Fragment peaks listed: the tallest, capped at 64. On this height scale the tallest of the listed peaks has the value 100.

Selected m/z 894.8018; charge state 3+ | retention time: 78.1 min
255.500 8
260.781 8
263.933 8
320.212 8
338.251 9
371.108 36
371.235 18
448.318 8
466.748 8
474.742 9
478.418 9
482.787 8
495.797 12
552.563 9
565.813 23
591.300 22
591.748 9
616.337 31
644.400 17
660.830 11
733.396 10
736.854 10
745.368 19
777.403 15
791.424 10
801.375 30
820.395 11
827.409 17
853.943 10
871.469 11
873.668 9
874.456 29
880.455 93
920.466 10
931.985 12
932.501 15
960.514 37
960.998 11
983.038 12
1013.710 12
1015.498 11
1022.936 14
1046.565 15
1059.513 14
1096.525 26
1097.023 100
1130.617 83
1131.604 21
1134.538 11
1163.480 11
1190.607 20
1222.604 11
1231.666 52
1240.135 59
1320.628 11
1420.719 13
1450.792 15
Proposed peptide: YVWAATAGGVFQSITPIEIDM[+15.9949]IVGK (90%)
PTMs: oxidation on M21
Elemental formula: C124H192N28O36S
Calculated mass: 2681.3775 Da
Explained intensity: 30%
Backbone bonds with an ion: 8 of 24
Source protein: Profilin-2 (PFN2, P35080)
Residues: 30-54
Stretches of unproven order: Y1-A5, T6-A7, G9-V10, F11-I14, P16-I17, I19-K25
Assigned peaks:
255.500 8 unknown
260.781 8 unknown
263.933 8 unknown
320.212 8 unknown
338.251 9 unknown
371.108 36 unknown
371.235 18 unknown
448.318 8 unknown
466.748 8 unknown
474.742 9 unknown
478.418 9 unknown
482.787 8 unknown
495.797 12 unknown
552.563 9 unknown
565.813 23 y10²⁺
591.300 22 b5
591.748 9 unknown
616.337 31 y11²⁺
644.400 17 unknown
660.830 11 unknown
733.396 10 unknown
736.854 10 unknown
745.368 19 b7-H2O
777.403 15 unknown
791.424 10 y7
801.375 30 unknown
820.395 11 b8
827.409 17 unknown
853.943 10 y15²⁺
871.469 11 unknown
873.668 9 unknown
874.456 29 unknown
880.455 93 unknown
920.466 10 y8
931.985 12 y17²⁺
932.501 15 unknown
960.514 37 y18²⁺
960.998 11 unknown
983.038 12 unknown
1013.710 12 unknown
1015.498 11 unknown
1022.936 14 unknown
1046.565 15 y20²⁺
1059.513 14 unknown
1096.525 26 unknown
1097.023 100 unknown
1130.617 83 y10
1131.604 21 unknown
1134.538 11 unknown
1163.480 11 unknown
1190.607 20 unknown
1222.604 11 unknown
1231.666 52 y11
1240.135 59 unknown
1320.628 11 b13-H2O
1420.719 13 unknown
1450.792 15 unknown

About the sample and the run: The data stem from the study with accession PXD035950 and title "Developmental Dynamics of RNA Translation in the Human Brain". Sample species: Homo sapiens. Experimental condition: material: cerebral cortex; time: adult. The protein sample was treated with trypsin for digestion. Fragmentation by CID; spectra measured on LTQ Orbitrap Velos.